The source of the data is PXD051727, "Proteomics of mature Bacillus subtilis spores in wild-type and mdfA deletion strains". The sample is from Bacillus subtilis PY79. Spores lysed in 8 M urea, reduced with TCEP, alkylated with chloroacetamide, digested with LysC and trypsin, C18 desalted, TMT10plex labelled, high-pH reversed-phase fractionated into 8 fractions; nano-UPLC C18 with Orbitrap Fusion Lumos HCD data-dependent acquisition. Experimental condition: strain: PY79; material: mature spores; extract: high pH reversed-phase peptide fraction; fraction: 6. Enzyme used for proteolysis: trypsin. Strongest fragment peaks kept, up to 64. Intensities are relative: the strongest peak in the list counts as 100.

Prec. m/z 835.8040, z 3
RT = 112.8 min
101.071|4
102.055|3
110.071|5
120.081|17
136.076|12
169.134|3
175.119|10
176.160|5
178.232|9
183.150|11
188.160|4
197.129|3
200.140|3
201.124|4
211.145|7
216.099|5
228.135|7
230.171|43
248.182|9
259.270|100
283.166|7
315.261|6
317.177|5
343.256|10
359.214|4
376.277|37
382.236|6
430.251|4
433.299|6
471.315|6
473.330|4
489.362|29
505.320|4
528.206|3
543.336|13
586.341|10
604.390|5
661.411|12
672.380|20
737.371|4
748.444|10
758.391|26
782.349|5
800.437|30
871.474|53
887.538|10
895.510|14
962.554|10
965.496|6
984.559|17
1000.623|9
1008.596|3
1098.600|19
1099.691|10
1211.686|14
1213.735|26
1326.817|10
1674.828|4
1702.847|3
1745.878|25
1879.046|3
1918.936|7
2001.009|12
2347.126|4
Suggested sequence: (+229.16)-EALEQAINISQALFSGN(+0.98)IK(+229.16)
ID confidence: 99%
Theoretical neutral mass: 2504.3892 Da; Error: +0.4 ppm; Share of listed intensity explained: 44%; Protein: Tyrosine--tRNA ligase 1 (tyrS1, P22326); Residues: 312-330; Precursor neutral mass: 2504.390 Da
Assigned peaks:
101.071|4 = immonium Q
102.055|3 = immonium E
110.071|5 = ?
120.081|17 = immonium F
136.076|12 = ?
169.134|3 = ?
175.119|10 = ?
176.160|5 = ?
178.232|9 = ?
183.150|11 = ?
188.160|4 = ?
197.129|3 = ?
200.140|3 = ?
201.124|4 = ?
211.145|7 = ?
216.099|5 = ?
228.135|7 = ?
230.171|43 = intact tag
248.182|9 = ?
259.270|100 = ?
283.166|7 = ?
315.261|6 = ?
317.177|5 = ?
343.256|10 = ?
359.214|4 = b1+
376.277|37 = y1+
382.236|6 = ?
430.251|4 = b2+
433.299|6 = ?
471.315|6 = ?
473.330|4 = ?
489.362|29 = y2+
505.320|4 = ?
528.206|3 = ?
543.336|13 = b3+
586.341|10 = ?
604.390|5 = y3+
661.411|12 = y4+
672.380|20 = b4+
737.371|4 = ?
748.444|10 = y5+
758.391|26 = ?
782.349|5 = ?
800.437|30 = b5+
871.474|53 = b6+
887.538|10 = ?
895.510|14 = y6+
962.554|10 = ?
965.496|6 = ?
984.559|17 = b7+
1000.623|9 = ?
1008.596|3 = y7+
1098.600|19 = b8+
1099.691|10 = ?
1211.686|14 = b9+
1213.735|26 = ?
1326.817|10 = ?
1674.828|4 = ?
1702.847|3 = ?
1745.878|25 = ?
1879.046|3 = ?
1918.936|7 = ?
2001.009|12 = ?
2347.126|4 = ?